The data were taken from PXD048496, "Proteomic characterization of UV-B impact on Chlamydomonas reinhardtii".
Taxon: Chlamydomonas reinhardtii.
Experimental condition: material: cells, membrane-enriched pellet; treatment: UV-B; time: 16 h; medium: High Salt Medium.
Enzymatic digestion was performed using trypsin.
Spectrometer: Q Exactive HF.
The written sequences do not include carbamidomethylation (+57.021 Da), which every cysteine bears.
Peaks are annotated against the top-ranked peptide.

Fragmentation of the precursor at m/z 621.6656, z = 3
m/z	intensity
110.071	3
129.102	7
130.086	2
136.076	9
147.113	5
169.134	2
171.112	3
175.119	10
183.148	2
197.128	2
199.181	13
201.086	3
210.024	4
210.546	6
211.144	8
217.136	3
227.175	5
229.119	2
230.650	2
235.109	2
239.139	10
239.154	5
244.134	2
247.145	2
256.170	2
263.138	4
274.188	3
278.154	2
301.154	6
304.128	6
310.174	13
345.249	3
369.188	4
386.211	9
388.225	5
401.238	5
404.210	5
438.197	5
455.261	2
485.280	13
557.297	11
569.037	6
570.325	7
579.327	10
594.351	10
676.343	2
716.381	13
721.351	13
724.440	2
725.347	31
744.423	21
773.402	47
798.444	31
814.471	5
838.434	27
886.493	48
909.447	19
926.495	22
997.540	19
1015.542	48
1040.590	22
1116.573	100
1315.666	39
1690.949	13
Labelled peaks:
ion	m/z
y1 +R	175.119
y2 +V	274.188
y5 +GTF	579.327
y6 +H	716.381
y7 +G	773.402
y8 +L	886.493
y9 +E	1015.542
y10 +T	1116.573
y12 +AQ	1315.666
b2 +II	227.175
y9-H2O	997.540
a2	199.181
internal IG	171.112
internal YA	235.109
internal FV	247.145
imm H	110.071
imm Y	136.076
Hits:
1. IIGTYAQTELGHGTFVR - 99%
Intensity explained: 49%
Bonds covered: 10 of 16
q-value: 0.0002
Observed mass: 1861.975 Da
Order not shown by the fragments: G3-Y5, A6-Q7, G13-F15